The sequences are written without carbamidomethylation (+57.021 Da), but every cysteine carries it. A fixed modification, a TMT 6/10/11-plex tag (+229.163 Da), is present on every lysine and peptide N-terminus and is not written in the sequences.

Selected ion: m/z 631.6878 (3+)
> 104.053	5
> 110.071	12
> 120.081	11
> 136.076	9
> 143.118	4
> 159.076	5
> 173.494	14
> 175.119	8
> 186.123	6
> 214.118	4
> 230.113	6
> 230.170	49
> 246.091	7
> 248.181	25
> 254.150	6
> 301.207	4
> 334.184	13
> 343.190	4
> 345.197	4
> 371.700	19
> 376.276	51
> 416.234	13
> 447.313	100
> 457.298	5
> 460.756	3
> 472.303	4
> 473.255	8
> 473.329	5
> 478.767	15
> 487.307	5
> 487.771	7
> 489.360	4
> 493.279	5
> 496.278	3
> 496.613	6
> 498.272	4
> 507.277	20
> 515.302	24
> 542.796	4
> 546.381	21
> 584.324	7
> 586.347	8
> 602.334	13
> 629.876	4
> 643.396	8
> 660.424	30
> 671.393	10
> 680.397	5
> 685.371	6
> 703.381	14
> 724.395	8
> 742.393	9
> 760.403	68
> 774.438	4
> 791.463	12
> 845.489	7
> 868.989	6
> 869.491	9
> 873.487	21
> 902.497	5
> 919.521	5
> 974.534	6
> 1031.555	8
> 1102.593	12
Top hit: DAVSTGLTGAMNVAK - 0.90
Calculated mass: 1892.0443 Da | Share of listed intensity explained: 67% | Backbone bonds with an ion: 14 of 14 | Measured neutral mass: 1892.042 Da
Peak identities: y1+ +K at 376.276, y2+ +A at 447.313, y3+ +V at 546.381, y4+ +N at 660.424, y5+ +M at 791.463, y7+ +GA at 919.521, y13+++ at 493.279, b1+ +D at 345.197, b2+ +A at 416.234, b3+ +V at 515.302, b4+ +S at 602.334, b5+ +T at 703.381, b6+ +G at 760.403, b7+ +L at 873.487, b8+ +T at 974.534, b9+ +G at 1031.555, b10+ +A at 1102.593, y4-NH3+ at 643.396, y5-NH3+ at 774.438, y7-NH3+ at 902.497, b4-H2O+ at 584.324, b5-H2O+ at 685.371, b6-H2O+ at 742.393, a3+ at 487.307, a7+ at 845.489, internal TG at 159.076, internal NV-CO at 186.123, internal NV at 214.118, internal TGA at 230.113, internal MN at 246.091, imm. M at 104.053, tag ion at 230.170

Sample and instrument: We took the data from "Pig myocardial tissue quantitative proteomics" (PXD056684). The sample analysed here came from Sus scrofa domesticus. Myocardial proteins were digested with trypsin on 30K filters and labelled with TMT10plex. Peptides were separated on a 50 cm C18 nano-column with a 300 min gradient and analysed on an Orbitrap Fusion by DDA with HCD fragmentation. Conditions of this sample: strain: Large White; material: myocardial tissue. The protease used was trypsin. The spectra come from Orbitrap Fusion, and fragmentation was by HCD.